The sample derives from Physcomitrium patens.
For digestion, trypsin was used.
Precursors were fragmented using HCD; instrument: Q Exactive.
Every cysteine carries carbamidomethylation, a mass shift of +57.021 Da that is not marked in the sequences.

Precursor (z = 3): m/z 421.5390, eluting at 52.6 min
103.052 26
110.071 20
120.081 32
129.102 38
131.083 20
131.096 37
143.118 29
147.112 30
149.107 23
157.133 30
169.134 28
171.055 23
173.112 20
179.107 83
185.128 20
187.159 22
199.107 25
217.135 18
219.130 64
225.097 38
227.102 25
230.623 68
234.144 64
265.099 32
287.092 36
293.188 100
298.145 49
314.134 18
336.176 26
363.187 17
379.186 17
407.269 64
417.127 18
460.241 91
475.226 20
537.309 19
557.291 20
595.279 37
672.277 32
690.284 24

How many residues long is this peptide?
Peptide length = 12 residues.

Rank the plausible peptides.
SHSFSGSIPESK (prob. 99%)

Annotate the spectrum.
110.071 [immonium H], 120.081 [immonium F], 129.102 [y1-H2O], 147.112 [y1], 225.097 [b2], 230.623 [y4(2+)], 234.144 [y2], 314.134 [int. PES], 363.187 [y3], 460.241 [y4], 672.277 [b7-H2O], 690.284 [b7]

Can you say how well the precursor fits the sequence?
Calculated m/z: 421.5386; error: +1.0 ppm.

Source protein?
Uncharacterized protein (LOC112275815, A9SVQ5), residues 220 to 231.

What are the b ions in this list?
b2 and b7.

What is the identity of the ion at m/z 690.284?
The identity of the m/z 690.284 peak is b7: the first 7 residues (SHSFSGS), charge 1+.